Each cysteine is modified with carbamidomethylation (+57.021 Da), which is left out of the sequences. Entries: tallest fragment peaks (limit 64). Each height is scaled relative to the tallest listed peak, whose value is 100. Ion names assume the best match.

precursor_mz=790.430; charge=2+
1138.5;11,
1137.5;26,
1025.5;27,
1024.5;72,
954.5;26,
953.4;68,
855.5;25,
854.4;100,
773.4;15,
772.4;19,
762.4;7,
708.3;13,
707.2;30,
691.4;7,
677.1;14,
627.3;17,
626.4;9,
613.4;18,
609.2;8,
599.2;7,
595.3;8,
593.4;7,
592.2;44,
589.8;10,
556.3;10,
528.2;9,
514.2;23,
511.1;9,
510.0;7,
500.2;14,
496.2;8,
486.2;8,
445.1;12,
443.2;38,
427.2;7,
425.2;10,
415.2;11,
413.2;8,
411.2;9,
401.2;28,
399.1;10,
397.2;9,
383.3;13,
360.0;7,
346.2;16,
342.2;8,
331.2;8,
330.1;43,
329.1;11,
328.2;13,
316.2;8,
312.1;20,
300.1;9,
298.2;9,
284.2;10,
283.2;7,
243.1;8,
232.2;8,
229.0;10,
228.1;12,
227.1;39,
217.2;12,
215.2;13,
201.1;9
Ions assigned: b2 (227.1), y2 (232.2), a3 (300.1), b3 (328.2), y3 (346.2), a4 (415.2), b4-18 (425.2), y4-18 (427.2), b4 (443.2), y4 (445.1), a5 (528.2), b5 (556.3), y5 (592.2), y5 isotope (593.4), a6 (599.2), b6-18 (609.2), b6 (627.3), y6 (707.2), y6 isotope (708.3), y7 (854.4), y7 isotope (855.5), y8 (953.4), y8 isotope (954.5), y9 (1024.5), y9 isotope (1025.5), y10 (1137.5), y10 isotope (1138.5)
ID: LITDLAVFDFVNGR, firm, 99%
Explained intensity: 60%; Cleavages seen: 11 of 13; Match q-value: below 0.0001; Protein: Probable succinyl-CoA:3-ketoacid coenzyme A transferase subunit B (scoB, P42316); Residues: 171-184; Order not fixed by the main ion series: G13-R14

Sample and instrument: Taxon: Bacillus subtilis subsp. subtilis NCIB 3610 = ATCC 6051 = DSM 10. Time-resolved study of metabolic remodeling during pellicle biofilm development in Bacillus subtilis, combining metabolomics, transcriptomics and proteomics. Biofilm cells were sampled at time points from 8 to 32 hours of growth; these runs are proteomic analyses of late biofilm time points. The sample: strain: NCIB 3610; material: pellicle biofilm cells; time: 28 h. Digestion was done with trypsin. Fragmentation method: HCD. Expect fragment mass errors of up to 0.5 m/z.